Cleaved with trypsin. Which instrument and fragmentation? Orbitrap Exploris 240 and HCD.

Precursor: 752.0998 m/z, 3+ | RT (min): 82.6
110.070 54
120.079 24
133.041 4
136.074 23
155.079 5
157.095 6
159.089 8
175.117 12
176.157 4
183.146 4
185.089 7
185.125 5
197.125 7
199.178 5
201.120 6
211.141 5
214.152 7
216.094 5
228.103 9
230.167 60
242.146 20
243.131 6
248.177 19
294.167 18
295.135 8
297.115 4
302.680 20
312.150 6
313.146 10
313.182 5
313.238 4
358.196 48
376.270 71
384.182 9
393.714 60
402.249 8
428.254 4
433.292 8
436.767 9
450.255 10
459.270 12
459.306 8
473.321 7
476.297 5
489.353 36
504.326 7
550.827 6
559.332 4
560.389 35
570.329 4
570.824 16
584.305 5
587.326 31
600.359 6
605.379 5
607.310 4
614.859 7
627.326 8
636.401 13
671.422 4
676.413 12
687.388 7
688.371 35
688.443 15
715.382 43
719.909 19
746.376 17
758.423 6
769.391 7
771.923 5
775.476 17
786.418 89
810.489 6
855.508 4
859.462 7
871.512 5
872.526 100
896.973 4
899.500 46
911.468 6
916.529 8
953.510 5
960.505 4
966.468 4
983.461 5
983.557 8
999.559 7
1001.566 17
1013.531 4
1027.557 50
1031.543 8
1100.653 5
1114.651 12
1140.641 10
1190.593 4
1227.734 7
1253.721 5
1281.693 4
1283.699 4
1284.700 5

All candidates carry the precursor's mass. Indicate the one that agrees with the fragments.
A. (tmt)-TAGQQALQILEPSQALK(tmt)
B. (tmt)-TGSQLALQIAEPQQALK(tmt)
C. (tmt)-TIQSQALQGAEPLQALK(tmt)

The answer is A.

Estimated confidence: firm, 99%
Interpreted peaks:
872.526: y6
786.418: b6
376.270: y1
230.167: cleaved tag
1027.557: b8
899.500: b7
715.382: b5
489.353: y2
560.389: y3
587.326: b4
242.146: internal LQ
775.476: y5
1001.566: y7
688.443: y4
1114.651: y8
459.270: b3
1140.641: b9
313.146: internal PSQ
436.767: y6^2
384.182: internal PSQA
295.135: internal PSQ-H2O
402.249: b2
983.557: y7-H2O
1227.734: y9
185.089: internal PS
769.391: b6-NH3
687.388: a5
214.152: internal LQ-CO
999.559: a8
758.423: a6
157.095: internal PS-CO
243.131: internal LE
871.512: a7
1253.721: b10
185.125: internal AL
313.182: internal QAL
216.094: internal SQ
559.332: a4
855.508: y6-NH3
671.422: y4-NH3
428.254: y6-NH3^2